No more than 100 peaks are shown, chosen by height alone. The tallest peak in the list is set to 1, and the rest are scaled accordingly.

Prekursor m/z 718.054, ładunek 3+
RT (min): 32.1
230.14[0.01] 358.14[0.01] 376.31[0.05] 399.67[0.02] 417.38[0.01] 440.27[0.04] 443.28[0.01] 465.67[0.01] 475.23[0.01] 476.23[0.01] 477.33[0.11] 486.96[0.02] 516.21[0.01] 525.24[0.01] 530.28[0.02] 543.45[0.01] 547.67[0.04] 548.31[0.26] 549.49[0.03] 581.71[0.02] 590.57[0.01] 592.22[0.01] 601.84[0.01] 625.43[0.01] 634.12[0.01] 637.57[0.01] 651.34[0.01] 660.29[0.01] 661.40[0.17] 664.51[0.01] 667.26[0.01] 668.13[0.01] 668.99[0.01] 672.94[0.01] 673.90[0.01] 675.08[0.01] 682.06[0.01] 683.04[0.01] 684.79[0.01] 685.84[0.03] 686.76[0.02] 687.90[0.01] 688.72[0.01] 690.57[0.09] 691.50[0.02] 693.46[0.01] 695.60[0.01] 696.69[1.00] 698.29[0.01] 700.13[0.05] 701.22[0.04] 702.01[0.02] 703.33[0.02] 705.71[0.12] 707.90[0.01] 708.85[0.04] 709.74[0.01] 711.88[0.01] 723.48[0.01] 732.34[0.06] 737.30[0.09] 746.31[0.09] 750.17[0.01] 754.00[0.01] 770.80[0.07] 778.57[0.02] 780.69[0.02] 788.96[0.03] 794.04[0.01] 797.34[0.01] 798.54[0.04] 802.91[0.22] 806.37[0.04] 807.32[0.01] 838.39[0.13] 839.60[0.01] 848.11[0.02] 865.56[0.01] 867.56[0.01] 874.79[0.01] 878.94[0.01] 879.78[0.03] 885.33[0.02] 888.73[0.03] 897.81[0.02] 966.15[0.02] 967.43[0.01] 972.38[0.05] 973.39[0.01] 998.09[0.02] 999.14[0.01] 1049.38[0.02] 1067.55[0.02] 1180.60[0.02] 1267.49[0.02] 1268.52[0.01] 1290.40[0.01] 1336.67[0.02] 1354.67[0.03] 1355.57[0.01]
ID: [TMT6plex]-QSM[Oxidation]WTSTISSHLATK[TMT6plex]
Conf.: very high, 99%
Modifications: a TMT 6/10/11-plex tag on the N-terminus, oxidation on M3 and a TMT 6/10/11-plex tag on K15; Chemical formula: C88[13C]8H156N22[15N]2O29S; Theoretical neutral mass: 2151.1400 Da; Explained intensity: 34%; Bonds covered: 8 of 14; Observed mass: 2151.140 Da
Fragment ions: y1 (376.31); b5(2+) (440.27); y2 (477.33); y7(2+) (486.96); y3 (548.31); y3 13C (549.49); b8-H2O(2+) (581.71); y4 (661.40); b11-H2O(2+) (737.30); b11(2+) (746.31); y5 (798.54); b12(2+) (802.91); b13(2+) (838.39); b7 (1067.55); b10 (1354.67); b10 13C (1355.57)

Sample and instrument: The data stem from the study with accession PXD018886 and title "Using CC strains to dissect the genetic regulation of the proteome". Species: Mus musculus. Enzyme: trypsin. Mass spectrometer Orbitrap Fusion Lumos, fragmentation CID. Fragment m/z values are accurate only to about 0.5.